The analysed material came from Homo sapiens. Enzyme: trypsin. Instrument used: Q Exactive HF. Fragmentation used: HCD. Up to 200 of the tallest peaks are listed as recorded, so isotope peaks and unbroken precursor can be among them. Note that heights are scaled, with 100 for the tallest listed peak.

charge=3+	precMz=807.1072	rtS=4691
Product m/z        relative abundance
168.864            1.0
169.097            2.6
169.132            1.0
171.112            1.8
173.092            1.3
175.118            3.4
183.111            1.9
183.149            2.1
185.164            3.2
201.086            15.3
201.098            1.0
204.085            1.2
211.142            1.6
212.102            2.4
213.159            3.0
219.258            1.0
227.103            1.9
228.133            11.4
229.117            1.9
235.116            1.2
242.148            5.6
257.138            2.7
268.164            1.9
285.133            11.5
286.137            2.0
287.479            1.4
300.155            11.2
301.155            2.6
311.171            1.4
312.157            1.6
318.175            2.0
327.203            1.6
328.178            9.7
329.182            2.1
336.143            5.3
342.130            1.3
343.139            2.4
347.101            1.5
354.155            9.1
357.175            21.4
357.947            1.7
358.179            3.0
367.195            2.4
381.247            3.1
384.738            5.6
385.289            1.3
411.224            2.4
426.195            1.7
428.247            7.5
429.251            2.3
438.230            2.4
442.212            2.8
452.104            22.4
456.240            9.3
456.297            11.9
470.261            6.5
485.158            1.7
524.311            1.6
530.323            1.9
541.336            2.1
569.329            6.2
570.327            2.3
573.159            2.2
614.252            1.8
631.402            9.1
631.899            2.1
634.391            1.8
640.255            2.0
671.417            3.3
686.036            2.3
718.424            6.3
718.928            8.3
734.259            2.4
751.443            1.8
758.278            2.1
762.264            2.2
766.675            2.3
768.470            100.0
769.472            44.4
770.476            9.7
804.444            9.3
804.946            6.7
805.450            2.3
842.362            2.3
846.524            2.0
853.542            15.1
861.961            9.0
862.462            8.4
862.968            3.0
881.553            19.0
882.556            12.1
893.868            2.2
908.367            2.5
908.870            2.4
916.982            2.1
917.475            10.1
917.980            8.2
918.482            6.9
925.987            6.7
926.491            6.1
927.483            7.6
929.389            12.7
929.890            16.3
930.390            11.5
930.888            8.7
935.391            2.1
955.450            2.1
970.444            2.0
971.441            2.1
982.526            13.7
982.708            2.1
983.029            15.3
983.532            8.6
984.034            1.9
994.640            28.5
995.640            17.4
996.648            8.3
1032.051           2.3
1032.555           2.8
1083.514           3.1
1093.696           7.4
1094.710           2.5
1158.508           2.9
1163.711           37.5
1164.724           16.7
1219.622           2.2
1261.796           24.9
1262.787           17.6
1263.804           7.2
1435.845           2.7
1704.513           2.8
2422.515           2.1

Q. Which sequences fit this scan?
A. GVAEVLQDGDC[+71.0371]PAVLIPSKPLAR
Estimated confidence: 99%

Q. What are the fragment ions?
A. internal PA = 169.097 | internal VA = 171.112 | internal AE-CO = 173.092 | y1 = 175.118 | internal IP-CO = 183.149 | internal VL-CO = 185.164 | internal AE = 201.086 | internal IP = 211.142 | internal VL = 213.159 | b3 = 228.133 | internal EV = 229.117 | internal LQ = 242.148 | internal PAV = 268.164 | internal VAE = 300.155 | internal VAE+i = 301.155 | y6-H2O^2 = 327.203 | a4 = 329.182 | internal C[+71.0371]PA = 343.139 | internal GDC[+71.0371] = 347.101 | b4 = 357.175 | b4+i = 358.179 | internal PAVL = 381.247 | y7^2 = 384.738 | a5 = 428.247 | a5+i = 429.251 | b5-H2O = 438.230 | internal C[+71.0371]PAV = 442.212 | b5 = 456.240 | y4 = 456.297 | internal EVLQ = 470.261 | a6 = 541.336 | b6 = 569.329 | b6+i = 570.327 | y12^2 = 631.402 | y12^2+i = 631.899 | y6 = 671.417 | y13^2 = 718.424 | y13^2+i = 718.928 | y7-NH3 = 751.443 | y7 = 768.470 | y7+i = 769.472 | y7+2i = 770.476 | y15^2 = 804.444 | y15^2+i = 804.946 | y15^2+2i = 805.450 | y16^2 = 861.961 | y16^2+i = 862.462 | y16^2+2i = 862.968 | y8 = 881.553 | y8+i = 882.556 | y17-H2O^2 = 916.982 | y17-NH3^2 = 917.475 | y17-NH3^2+i = 917.980 | y17-NH3^2+2i = 918.482 | y17^2 = 925.987 | y17^2+i = 926.491 | y9 = 994.640 | y9+i = 995.640 | y9+2i = 996.648 | y19^2 = 1032.051 | y19^2+i = 1032.555 | y10 = 1093.696 | b11 = 1158.508 | y12 = 1261.796 | y13 = 1435.845

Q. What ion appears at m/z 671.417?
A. m/z 671.417: y6, the last 6 residues (SKPLAR), charge 1+.

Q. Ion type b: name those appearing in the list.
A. b3, b4, b5, b6 and b11.

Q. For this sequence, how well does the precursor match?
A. The calculated m/z equals 807.1053; accordingly, the error equals +2.3 ppm.

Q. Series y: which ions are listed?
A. y1, y4, y6, y7, y8, y9, y10, y12, y13, y15, y16, y17 and y19.